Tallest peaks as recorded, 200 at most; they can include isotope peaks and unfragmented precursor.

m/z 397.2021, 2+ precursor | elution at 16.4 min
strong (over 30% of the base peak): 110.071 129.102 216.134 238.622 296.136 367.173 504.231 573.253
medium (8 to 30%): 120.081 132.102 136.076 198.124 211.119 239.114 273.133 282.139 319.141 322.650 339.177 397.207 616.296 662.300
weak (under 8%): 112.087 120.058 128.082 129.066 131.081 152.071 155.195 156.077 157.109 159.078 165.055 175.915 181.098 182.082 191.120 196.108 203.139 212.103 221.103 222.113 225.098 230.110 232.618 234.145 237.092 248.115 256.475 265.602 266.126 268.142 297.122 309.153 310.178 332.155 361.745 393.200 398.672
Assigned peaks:
y1 132.102
y2 203.139
b2 239.114
b4 367.173
b5 504.231
b6(2+) 296.136
b7 662.300
b2-18 221.103
b6-18 573.253
b7-18(2+) 322.650
a2 211.119
a4 339.177
int. AG 129.066
int. SA-28 131.081
int. SA 159.078
int. HS 225.098
int. AGH 266.126
imm(H) 110.071
Match: HTAGHSAL
Confidence in the match: 0.90
Modifications: none
Molecular formula: C33H52N12O11
Error: +2.3 ppm
Explained intensity: 50%
Bonds covered: 5 of 7
Protein match: Zinc finger protein ZIC 1 (ZIC1, Q15915)
Protein positions: 431-438
Species: Homo sapiens
Observed mass: 792.390 Da
Residues whose order the peaks leave open: H1-T2, A3-G4

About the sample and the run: The origin of the sample is Homo sapiens. Protease digestion: not performed. Instrument: Orbitrap Ascend.